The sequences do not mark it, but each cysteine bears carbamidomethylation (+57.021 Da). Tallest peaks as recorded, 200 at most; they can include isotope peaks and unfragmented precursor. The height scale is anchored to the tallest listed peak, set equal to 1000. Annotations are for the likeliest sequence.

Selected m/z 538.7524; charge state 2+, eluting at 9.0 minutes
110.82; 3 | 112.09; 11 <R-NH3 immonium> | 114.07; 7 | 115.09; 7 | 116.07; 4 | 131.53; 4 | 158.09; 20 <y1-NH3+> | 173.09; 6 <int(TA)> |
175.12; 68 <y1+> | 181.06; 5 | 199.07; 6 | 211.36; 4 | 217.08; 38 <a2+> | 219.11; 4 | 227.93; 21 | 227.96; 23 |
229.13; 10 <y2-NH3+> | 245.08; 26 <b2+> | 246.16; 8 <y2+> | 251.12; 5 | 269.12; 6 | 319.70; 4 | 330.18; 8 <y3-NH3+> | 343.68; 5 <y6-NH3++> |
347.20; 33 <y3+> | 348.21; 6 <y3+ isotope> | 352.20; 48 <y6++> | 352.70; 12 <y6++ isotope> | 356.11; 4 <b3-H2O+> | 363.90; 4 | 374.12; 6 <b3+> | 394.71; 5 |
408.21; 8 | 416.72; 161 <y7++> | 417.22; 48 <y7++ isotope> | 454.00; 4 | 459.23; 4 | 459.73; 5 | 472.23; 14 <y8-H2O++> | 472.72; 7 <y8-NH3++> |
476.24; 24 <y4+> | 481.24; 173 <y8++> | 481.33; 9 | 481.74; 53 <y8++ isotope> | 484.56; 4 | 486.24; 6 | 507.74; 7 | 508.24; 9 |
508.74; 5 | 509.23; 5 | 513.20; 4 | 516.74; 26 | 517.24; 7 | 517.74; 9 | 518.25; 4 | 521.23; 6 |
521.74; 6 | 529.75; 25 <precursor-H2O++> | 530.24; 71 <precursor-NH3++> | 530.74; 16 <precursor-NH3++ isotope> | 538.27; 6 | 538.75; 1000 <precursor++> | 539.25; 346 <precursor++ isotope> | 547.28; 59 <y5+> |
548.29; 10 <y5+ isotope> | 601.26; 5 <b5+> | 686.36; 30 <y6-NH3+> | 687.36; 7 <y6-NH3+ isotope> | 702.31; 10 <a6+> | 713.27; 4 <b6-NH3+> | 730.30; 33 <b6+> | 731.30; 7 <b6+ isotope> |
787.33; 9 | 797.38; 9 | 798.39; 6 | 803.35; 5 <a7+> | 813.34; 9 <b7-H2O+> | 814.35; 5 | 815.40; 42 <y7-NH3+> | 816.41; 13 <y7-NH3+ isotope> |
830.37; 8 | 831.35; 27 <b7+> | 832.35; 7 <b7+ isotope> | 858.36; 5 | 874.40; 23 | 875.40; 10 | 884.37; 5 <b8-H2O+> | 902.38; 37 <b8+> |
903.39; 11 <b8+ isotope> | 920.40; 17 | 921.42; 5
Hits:
1. DEERAETAR	0.99
Molecular formula: C41H69N15O19
Theoretical neutral mass: 1075.4894 Da
Cleavages seen: 8 of 8
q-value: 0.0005
Specificity: one end was not made by the enzyme

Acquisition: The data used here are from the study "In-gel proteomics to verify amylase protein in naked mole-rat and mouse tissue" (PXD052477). The study's record names Mus musculus and Heterocephalus glaber. Experimental condition: extract: in-gel tryptic digest. Digest: trypsin. Measured on Orbitrap Exploris 480 (HCD).